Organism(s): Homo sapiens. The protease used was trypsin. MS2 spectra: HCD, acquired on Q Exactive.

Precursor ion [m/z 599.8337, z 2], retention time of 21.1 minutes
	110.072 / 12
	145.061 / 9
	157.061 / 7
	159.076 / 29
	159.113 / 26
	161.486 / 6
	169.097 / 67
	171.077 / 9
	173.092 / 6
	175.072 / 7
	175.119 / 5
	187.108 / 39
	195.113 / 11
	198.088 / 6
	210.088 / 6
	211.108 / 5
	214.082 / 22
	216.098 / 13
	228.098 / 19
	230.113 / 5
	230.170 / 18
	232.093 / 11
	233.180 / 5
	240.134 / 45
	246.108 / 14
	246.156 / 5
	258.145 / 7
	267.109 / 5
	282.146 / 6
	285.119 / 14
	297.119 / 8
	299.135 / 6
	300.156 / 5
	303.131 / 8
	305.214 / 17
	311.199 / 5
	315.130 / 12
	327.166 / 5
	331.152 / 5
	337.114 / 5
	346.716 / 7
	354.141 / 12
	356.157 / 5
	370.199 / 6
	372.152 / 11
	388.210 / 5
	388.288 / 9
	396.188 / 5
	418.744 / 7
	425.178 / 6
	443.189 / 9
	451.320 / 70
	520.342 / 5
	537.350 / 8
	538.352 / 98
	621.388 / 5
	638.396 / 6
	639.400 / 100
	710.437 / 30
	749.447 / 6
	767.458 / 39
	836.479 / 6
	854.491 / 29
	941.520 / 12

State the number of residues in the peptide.
Peptide length = 10 residues.

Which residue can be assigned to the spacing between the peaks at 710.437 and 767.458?
Spacing 57.021 -> glycine (G), residue mass 57.021.

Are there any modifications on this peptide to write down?
Yes. Present: a TMTpro tag on K10.

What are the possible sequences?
{"VSASSGATSK[TMTpro]": "99%"}

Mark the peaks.
m/z 639.40: y3
m/z 538.35: y2
m/z 451.32: y1
m/z 169.10: b2-18
m/z 240.13: b3-18
m/z 187.11: b2
m/z 767.46: y5
m/z 710.44: y4
m/z 854.49: y6
m/z 159.08: SA internal
m/z 159.11: a2
m/z 214.08: SSG-18 internal
m/z 228.10: SAS-18 internal
m/z 305.21: intact tag
m/z 246.11: SAS internal
m/z 216.10: SGA internal
m/z 941.52: y7
m/z 232.09: SSG internal
m/z 145.06: SG internal
m/z 303.13: ASSG internal
m/z 157.06: SS-18 internal
m/z 258.15: b3
m/z 175.07: SS internal
m/z 418.74: y6-18^2
m/z 173.09: AT internal
m/z 836.48: y6-18
m/z 749.45: y5-18
m/z 198.09: SGA-18 internal
m/z 621.39: y3-18
m/z 327.17: b4-18
m/z 230.11: GAT internal
m/z 520.34: y2-18

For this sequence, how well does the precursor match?
Theoretical m/z 599.8336; mass error +0.2 ppm.

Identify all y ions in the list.
y1, y2, y3, y4, y5, y6 and y7.

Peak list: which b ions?
b2 and b3.

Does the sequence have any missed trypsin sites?
None were missed.